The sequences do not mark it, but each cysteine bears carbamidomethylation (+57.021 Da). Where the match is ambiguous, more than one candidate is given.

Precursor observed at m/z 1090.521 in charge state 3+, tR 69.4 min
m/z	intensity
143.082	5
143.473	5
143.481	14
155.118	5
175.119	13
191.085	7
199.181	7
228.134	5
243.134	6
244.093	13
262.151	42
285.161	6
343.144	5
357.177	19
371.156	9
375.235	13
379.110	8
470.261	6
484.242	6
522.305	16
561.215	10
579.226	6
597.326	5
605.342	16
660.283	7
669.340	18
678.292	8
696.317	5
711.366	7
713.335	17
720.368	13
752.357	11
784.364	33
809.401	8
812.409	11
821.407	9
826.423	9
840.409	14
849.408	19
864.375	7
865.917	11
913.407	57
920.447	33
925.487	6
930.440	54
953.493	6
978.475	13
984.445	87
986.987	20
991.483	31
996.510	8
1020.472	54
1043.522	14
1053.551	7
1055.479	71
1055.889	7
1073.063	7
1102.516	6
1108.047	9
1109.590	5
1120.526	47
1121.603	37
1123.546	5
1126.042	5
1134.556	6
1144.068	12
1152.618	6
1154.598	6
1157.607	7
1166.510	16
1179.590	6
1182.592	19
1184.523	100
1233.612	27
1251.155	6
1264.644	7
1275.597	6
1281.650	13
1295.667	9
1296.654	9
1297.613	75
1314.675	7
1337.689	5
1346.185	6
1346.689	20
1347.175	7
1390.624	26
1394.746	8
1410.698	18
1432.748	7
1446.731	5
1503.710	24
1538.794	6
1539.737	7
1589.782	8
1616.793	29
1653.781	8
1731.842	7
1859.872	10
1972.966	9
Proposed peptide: SMCSLVWRPSADILNELIEAAEDM[Oxidation]FISR
How sure: 0.99
Close rivals: none found
PTMs: oxidation on M24 | Theoretical neutral mass: 3268.5567 Da | Bond coverage: 22 of 27 | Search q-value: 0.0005 | From protein: Condensin complex subunit 1 (dpy-28, Q9U2M1) | Position in protein: 740-767 | Organism: Caenorhabditis elegans | Measured neutral mass: 3268.541 Da | Stretches of unproven order: S1-C3, S4-L5, P9-A11
Peak identities: y1 (175.119), y2 (262.151), y3 (375.235), y4 (522.305), y5 (669.340), y6 (784.364), y7 (913.407), y8 (984.445), y9 (1055.479), y10 (1184.523), y11 (1297.613), y12 (1410.698), y13 (1539.737), y14 (1653.781), y22^2 (1296.654), y23^2 (1346.185), b3 (379.110), b5 (579.226), b6 (678.292), b7 (864.375), b8 (1020.472), b11 (1275.597), b12 (1390.624), b13 (1503.710), b13^2 (752.357), b14 (1616.793), b15^2 (865.917), b16 (1859.872), b16^2 (930.440), b17 (1972.966), b17^2 (986.987), b18^2 (1043.522), b19^2 (1108.047), y5-64 (605.342), y6-64 (720.368), y7-64 (849.408), y8-64 (920.447), y9-64 (991.483), y10-64 (1120.526), y10-18 (1166.510), y11-64 (1233.612), y12-64 (1346.689), y14-64 (1589.782), y22-64^2 (1264.644), b5-18 (561.215), b6-18 (660.283), b17-17^2 (978.475), b20-18^2 (1134.556), a2 (191.085), internal-AA (143.082), internal-LN (228.134), internal-EL (243.134), internal-NE (244.093), internal-LNE (357.177), internal-PSAD (371.156), internal-ILNE (470.261), internal-PSADI (484.242), internal-PSADIL (597.326)

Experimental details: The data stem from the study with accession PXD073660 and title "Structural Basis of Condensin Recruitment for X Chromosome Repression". The sample originates from Caenorhabditis elegans. Sample conditions: treatment: BS3 cross-linking; dose: 0.5 mM BS3; extract: in-gel trypsin digest of cross-linked bands. Cleaved with trypsin. Measurements were performed with Orbitrap Ascend as the instrument.